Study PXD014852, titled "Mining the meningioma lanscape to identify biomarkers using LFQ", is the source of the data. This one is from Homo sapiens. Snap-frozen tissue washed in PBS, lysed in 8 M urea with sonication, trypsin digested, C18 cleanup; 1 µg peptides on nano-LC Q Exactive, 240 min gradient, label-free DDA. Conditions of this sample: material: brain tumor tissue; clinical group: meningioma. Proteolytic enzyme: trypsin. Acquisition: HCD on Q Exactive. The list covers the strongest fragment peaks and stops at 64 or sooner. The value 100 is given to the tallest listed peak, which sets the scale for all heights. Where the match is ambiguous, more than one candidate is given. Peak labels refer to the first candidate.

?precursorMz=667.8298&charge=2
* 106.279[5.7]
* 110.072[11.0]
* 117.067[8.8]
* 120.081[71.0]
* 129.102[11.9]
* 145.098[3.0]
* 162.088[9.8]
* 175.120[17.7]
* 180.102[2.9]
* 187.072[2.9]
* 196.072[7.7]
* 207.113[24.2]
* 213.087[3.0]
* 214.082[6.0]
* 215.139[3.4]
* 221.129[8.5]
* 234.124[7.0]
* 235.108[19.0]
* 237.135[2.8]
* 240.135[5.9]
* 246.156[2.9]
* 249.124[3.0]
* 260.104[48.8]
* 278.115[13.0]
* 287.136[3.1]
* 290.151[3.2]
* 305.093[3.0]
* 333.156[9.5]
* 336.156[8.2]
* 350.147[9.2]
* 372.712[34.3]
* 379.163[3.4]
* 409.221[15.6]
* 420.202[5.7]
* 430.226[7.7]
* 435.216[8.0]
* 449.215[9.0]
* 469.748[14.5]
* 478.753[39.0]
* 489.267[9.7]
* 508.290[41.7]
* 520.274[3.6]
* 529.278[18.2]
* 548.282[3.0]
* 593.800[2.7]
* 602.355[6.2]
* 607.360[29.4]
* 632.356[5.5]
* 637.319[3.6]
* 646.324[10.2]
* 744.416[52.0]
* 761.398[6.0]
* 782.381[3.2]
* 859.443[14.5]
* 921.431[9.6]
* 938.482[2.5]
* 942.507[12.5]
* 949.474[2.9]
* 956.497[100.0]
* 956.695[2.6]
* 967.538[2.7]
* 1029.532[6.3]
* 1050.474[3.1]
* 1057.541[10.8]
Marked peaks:
y1	175.12
y2	246.16
y3	409.22
y4	508.29
y5	607.36
y6	744.42
y6++	372.71
y7	859.44
y7++	430.23
y8	956.50
y8++	478.75
y9	1057.54
y9++	529.28
b2	278.12
b3	379.16
y8-H2O	938.48
y8-H2O++	469.75
y9-H2O++	520.27
y10-H2O++	593.80
b2-H2O	260.10
internal-YA-CO	207.11
internal-PD	213.09
internal-FT-CO	221.13
internal-YA	235.11
internal-HV	237.14
internal-FT	249.12
internal-PDH	350.15
internal-PDHV	449.22
internal-PDHVV	548.28
imm H	110.07
imm F	120.08
Ranked matches:
1. [Carbamyl]-SFTPDHVVYAR (0.90)
Mods: carbamylation on the N-terminus
Chemical formula: C60H87N17O18
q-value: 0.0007